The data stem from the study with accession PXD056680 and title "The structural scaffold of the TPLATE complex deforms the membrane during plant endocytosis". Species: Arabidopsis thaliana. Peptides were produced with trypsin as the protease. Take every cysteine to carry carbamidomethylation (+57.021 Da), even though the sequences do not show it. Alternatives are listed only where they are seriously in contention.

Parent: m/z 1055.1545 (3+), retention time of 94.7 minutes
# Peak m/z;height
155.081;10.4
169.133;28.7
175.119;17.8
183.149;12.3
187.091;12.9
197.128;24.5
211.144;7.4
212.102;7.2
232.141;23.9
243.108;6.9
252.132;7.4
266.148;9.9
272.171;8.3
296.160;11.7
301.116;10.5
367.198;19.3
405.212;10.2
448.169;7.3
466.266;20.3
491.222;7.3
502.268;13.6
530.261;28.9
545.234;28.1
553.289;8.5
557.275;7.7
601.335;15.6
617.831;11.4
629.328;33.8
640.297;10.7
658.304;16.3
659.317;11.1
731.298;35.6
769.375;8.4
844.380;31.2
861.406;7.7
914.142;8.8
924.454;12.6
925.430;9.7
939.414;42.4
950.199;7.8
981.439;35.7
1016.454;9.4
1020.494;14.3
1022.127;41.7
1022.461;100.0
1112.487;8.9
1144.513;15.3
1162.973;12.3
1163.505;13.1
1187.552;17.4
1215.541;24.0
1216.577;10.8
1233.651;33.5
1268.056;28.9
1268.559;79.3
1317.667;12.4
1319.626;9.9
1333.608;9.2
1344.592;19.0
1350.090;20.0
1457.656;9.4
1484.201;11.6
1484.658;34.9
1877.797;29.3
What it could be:
1) VPPTAYPLTGSSDPCYIEAYHLADTN(-nh3)DGR - 0.70
Measured neutral mass: 3162.442 Da
Annotated peaks: 175.12: y1, 232.14: y2, 545.23: y5, 731.30: y7, 844.38: y8, 981.44: y9, 491.22: y9^2, 1144.51: y10, 1215.54: y11, 1344.59: y12, 1457.66: y13, 1877.80: y16, 939.41: y16^2, 1112.49: y20^2, 1162.97: y21^2, 1268.06: y23^2, 1022.13: y28^3, 197.13: b2, 466.27: b5, 629.33: b6, 169.13: a2, 601.34: a6, 296.16: internal PPT, 367.20: internal PPTA, 530.26: internal PPTAY, 1022.46: y28^3+i, 1268.56: y23^2+i